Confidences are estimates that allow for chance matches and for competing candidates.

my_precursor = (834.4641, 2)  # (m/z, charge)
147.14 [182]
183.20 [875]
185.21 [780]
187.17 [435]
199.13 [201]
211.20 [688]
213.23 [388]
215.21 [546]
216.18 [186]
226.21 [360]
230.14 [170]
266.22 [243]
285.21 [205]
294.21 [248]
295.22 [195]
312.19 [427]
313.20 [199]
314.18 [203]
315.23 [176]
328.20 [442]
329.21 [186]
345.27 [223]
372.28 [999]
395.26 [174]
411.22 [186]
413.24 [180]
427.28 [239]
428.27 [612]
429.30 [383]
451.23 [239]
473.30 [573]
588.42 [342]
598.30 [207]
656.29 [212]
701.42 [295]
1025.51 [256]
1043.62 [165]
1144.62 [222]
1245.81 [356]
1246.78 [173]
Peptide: IVPLTTNEVIDTPQK
Conf.: 0.99
Close rivals: none
Matched intensity: 37%
Cleavages seen: 9 of 14
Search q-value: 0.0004
Protein's organism: Apis mellifera
Measured neutral mass: 1666.914 Da
What each peak is:
147.14 [182] y1
183.20 [875] unknown
185.21 [780] a2
187.17 [435] unknown
199.13 [201] unknown
211.20 [688] unknown
213.23 [388] b2
215.21 [546] unknown
216.18 [186] unknown
226.21 [360] unknown
230.14 [170] unknown
266.22 [243] unknown
285.21 [205] unknown
294.21 [248] unknown
295.22 [195] unknown
312.19 [427] unknown
313.20 [199] unknown
314.18 [203] unknown
315.23 [176] unknown
328.20 [442] unknown
329.21 [186] unknown
345.27 [223] unknown
372.28 [999] y3
395.26 [174] a4
411.22 [186] unknown
413.24 [180] unknown
427.28 [239] unknown
428.27 [612] unknown
429.30 [383] unknown
451.23 [239] unknown
473.30 [573] y4
588.42 [342] y5
598.30 [207] unknown
656.29 [212] unknown
701.42 [295] y6
1025.51 [256] y9-H2O
1043.62 [165] y9
1144.62 [222] y10
1245.81 [356] y11
1246.78 [173] y11+i

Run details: organism=Apis mellifera. Protease: trypsin. The measurements used Orbitrap Exploris 240 as the mass spectrometer and HCD for fragmentation. MS2 resolution: low (0.5 m/z tolerance).